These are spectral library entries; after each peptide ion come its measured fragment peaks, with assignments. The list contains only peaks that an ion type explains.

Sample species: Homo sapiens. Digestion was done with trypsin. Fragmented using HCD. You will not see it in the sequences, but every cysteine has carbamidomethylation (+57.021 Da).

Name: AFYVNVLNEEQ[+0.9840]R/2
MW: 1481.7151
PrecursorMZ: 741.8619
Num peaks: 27
120.081 35 Imm-F
136.075 100 Imm-Y
158.092 3 y1-NH3
175.118 22 y1
186.123 6 int VN-CO
191.118 36 a2
214.118 8 int VN
219.112 45 b2
235.144 22 int YV-CO
263.139 9 int YV
283.143 6 int FY-CO
304.161 11 y2
311.138 4 int FY
313.186 4 int VNV
377.181 9 int YVN
382.175 26 b3
433.202 7 y3
562.244 5 y4
659.260 7 y5-NH3
676.289 29 y5
789.373 58 y6
888.442 27 y7
985.459 10 y8-NH3
1002.484 100 y8
1084.530 4 y9-NH3
1101.551 44 y9
1264.614 24 y10
Match probability: 0.99